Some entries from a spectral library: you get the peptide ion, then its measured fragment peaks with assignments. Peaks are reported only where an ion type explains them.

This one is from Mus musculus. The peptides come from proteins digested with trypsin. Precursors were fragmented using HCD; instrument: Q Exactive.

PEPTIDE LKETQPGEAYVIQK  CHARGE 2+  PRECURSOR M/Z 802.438
129.102	100.0 y(1)-H2O
130.086	16.7 y(1)-NH3
136.075	7.7 imm(Y)
147.113	42.9 y(1)
242.186	21.6 b(2)
257.161	8.2 y(2)-H2O
258.145	29.1 y(2)-NH3
275.171	21.9 y(2)
353.218	12.8 b(3)-H2O
355.161	10.2 int. PGEA
371.230	23.0 b(3)
388.257	18.1 y(3)
487.323	11.4 y(4)
583.311	15.7 b(5)-NH3
600.335	26.9 b(5)
617.294	23.0 int. PGEAYV
721.424	11.6 y(6)
1004.553	88.3 y(9)
1117.538	13.1 b(10)
1362.698	18.1 y(12)
Probability: 99%

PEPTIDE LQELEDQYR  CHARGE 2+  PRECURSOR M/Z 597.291
84.045	22.2 imm(E-H2O)
86.097	100.0 imm(L/I)
88.040	9.3 imm(D)
101.071	10.0 imm(Q)
102.055	20.5 imm(E)
136.076	42.9 imm(Y)
175.119	38.0 y(1)
225.123	12.8 b(2)-NH3
242.151	29.5 b(2)
371.193	10.0 b(3)
466.240	6.5 y(3)
531.749	9.8 y(8)-H2O²⁺
532.245	5.2 y(8)-NH3²⁺
581.270	6.4 y(4)
710.308	10.1 y(5)
823.399	14.9 y(6)
952.438	32.9 y(7)
1063.464	5.6 y(8)-NH3
Probability: 90%

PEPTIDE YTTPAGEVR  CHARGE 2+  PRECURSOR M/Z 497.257
70.065	49.0 imm(P)
72.081	28.1 imm(V)
74.060	32.1 imm(T)
84.045	34.8 imm(E-H2O)
101.071	10.6 int. AG-CO
102.055	17.8 imm(E)
129.066	7.8 int. AG
136.076	87.1 imm(Y)
141.102	9.0 int. PA-CO
169.097	7.2 int. PA
171.113	7.6 int. TP-CO
175.119	24.9 y(1)
181.097	6.1 int. TP-H2O
187.072	5.5 int. GE
199.108	6.5 int. TP
237.123	34.9 a(2)
247.108	62.8 b(2)-H2O
265.119	19.8 b(2)
274.188	19.8 y(2)
314.674	65.8 y(6)²⁺
348.156	28.1 b(3)-H2O
356.193	36.2 y(7)-H2O²⁺
365.198	19.1 y(7)²⁺
460.252	16.2 y(4)
531.289	27.6 y(5)
628.342	100.0 y(6)
729.390	39.3 y(7)
830.444	12.3 y(8)
Probability: 99%

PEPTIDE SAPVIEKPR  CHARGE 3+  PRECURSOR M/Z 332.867
70.065	51.0 imm(P)
72.081	15.5 imm(V)
84.045	8.3 imm(E-H2O)
84.081	32.6 imm(K-NH3)
86.097	100.0 imm(L/I)
102.055	6.8 imm(E)
131.082	71.3 a(2)
141.102	3.5 int. AP-CO
159.077	21.9 b(2)
169.098	5.4 int. AP
169.134	39.0 int. PV-CO
175.119	14.9 y(1)
197.129	23.2 int. PV
240.134	7.8 int. EK-H2O
243.134	5.0 int. IE
258.145	26.9 int. EK
272.171	10.0 y(2)
280.176	14.4 y(7)³⁺
310.213	3.0 int. PVI
321.701	4.2 y(5)²⁺
371.235	5.7 y(6)²⁺
400.267	5.5 y(3)
419.761	18.5 y(7)²⁺
529.310	11.0 y(4)
642.395	25.1 y(5)
741.462	8.2 y(6)
Probability: 99%